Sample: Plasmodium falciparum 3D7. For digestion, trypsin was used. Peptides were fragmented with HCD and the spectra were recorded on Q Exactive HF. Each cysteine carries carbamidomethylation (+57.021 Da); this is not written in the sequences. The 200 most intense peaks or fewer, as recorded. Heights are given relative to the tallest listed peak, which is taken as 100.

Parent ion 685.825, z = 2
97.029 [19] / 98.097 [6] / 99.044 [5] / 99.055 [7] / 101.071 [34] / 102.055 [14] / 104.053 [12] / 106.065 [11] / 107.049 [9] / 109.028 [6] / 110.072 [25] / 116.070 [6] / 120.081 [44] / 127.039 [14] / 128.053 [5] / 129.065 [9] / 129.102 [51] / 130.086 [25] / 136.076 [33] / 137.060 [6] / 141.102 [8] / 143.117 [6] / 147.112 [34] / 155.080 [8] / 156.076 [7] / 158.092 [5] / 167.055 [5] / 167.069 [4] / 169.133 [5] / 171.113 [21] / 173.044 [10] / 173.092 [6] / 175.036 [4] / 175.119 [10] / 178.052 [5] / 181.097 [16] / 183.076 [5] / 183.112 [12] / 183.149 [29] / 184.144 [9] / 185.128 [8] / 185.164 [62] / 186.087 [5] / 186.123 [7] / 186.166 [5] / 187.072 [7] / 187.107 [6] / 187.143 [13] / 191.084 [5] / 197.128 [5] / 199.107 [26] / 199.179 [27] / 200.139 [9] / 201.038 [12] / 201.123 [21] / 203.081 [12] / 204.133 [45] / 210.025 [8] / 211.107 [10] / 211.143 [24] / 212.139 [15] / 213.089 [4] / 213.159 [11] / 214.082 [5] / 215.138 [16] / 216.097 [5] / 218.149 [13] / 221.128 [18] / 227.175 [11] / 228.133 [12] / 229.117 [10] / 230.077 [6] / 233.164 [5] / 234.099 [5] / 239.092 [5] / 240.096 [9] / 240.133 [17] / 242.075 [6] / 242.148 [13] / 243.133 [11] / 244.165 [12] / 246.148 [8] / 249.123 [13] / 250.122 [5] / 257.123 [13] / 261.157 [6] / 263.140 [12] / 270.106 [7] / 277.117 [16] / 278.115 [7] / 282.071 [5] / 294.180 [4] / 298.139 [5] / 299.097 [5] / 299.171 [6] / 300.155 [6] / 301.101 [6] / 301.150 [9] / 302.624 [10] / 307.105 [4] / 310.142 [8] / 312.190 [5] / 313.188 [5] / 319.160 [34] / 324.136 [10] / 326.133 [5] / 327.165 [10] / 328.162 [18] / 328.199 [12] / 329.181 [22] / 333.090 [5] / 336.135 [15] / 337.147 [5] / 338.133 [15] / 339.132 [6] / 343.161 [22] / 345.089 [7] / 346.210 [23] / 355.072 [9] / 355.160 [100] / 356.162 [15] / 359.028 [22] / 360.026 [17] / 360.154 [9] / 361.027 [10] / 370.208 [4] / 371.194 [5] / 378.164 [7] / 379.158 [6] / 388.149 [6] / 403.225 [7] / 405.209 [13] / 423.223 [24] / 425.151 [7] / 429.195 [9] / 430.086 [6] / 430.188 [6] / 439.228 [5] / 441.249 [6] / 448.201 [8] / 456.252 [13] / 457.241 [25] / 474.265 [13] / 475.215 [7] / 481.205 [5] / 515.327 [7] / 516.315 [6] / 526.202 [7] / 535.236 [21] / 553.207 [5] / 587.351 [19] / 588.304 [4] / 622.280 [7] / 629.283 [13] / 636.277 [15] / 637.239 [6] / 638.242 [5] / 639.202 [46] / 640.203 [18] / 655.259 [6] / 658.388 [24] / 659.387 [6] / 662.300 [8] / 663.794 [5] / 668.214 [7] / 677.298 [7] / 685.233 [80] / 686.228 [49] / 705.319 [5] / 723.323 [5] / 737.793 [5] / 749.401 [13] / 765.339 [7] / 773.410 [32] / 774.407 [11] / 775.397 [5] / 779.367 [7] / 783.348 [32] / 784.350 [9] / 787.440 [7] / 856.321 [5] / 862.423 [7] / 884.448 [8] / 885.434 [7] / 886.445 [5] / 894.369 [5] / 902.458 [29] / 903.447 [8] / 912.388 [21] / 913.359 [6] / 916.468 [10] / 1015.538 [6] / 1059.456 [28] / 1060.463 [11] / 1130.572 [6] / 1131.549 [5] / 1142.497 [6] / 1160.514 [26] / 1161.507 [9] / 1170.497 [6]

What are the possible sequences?
LPTFEFTSEN[Deamidated]GK - high

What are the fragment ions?
* 129.102 = y1-18
* 204.133 = y2
* 120.081 = immonium F
* 147.112 = y1
* 319.160 = y3
* 783.348 = y7
* 183.149 = a2
* 1059.456 = y9
* 1160.514 = y10
* 130.086 = y1-17
* 211.143 = b2
* 912.388 = y8
* 535.236 = y5
* 636.277 = y6
* 102.055 = immonium E
* 629.283 = y11^2+
* 1060.463 = y9 13C
* 784.350 = y7 13C
* 360.154 = int. TFE-18
* 301.150 = y3-18
* 448.201 = y4
* 622.280 = int. PTFEF
* 765.339 = y7-18
* 378.164 = int. TFE
* 186.123 = y2-18
* 475.215 = int. PTFE
* 430.188 = y4-18
* 1142.497 = y10-18
* 441.249 = b4-18
* 187.107 = y2-17
* 894.369 = y8-18
* 312.190 = b3
* 294.180 = b3-18
* 588.304 = b5

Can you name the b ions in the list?
b2, b3 and b5.

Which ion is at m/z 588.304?
m/z 588.304 = b5; the first 5 residues (LPTFE), charge 1+.

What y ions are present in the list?
y1, y2, y3, y4, y5, y6, y7, y8, y9, y10 and y11.